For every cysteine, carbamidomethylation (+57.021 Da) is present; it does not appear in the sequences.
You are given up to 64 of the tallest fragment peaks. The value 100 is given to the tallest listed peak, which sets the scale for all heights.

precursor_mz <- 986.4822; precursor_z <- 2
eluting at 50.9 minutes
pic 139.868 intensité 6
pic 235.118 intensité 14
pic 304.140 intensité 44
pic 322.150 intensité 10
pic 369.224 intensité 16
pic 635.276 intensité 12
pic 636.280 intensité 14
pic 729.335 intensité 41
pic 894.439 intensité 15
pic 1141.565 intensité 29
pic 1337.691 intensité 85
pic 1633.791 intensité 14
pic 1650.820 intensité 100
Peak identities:
mz,ion
369.224,y3
729.335,y6
1141.565,y10
1337.691,y12
1650.820,y15
894.439,y16++
322.150,b3
635.276,b6
1633.791,y15-NH3
304.140,b3-H2O
235.118,internal HP
Proposed sequence: PSHPSEPVLAIDACEPPR
Match confidence: 90%
Modified residues: only the fixed ones
Elemental formula: C85H134N24O28S
Precursor mass error: -1.1 ppm
Bonds covered: 6 of 17
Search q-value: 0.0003
Protein: Titin (Ttn, A2ASS6)
Protein's organism: Mus musculus
Observed mass: 1970.950 Da

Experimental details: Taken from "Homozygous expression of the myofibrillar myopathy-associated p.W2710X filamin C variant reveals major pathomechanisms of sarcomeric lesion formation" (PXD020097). Biological source: Mus musculus. Sample details: material: soleus muscle fiber sarcoplasm, laser-microdissected; extract: tryptic digest. Digest: trypsin. Measurements were performed with Q Exactive as the instrument.